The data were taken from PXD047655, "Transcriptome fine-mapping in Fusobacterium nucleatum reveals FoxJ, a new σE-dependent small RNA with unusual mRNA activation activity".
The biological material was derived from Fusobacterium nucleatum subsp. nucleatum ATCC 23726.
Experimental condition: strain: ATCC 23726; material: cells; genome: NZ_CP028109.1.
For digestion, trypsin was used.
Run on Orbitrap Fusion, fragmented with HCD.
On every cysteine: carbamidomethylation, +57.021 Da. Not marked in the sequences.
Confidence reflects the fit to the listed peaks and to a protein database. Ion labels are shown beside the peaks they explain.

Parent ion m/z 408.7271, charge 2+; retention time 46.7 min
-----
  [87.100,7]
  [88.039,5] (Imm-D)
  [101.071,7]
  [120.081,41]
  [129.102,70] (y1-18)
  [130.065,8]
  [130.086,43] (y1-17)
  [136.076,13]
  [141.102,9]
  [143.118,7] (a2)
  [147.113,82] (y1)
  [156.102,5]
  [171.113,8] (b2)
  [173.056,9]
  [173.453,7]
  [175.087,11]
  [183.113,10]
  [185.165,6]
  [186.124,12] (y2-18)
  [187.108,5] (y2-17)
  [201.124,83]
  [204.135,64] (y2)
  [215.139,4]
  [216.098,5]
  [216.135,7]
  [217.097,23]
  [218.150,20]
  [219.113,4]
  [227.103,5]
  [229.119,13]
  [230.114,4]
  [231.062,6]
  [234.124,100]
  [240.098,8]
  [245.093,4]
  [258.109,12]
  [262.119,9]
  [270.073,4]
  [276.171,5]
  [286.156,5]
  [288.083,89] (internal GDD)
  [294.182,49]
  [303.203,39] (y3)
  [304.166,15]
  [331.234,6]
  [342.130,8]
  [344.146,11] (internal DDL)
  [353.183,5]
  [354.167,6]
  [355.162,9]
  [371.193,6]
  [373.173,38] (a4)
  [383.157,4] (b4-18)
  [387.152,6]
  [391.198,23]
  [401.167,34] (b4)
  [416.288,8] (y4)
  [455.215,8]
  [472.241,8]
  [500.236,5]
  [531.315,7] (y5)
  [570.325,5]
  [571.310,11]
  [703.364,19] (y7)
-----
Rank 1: IGDDLVGK
Estimated probability: 0.99
Close rivals: none close
Modified residues: none
Chemical formula: C35H61N9O13
Precursor mass error: +0.9 ppm
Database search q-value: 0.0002
Observed mass: 815.440 Da
Residues the ladder does not order: none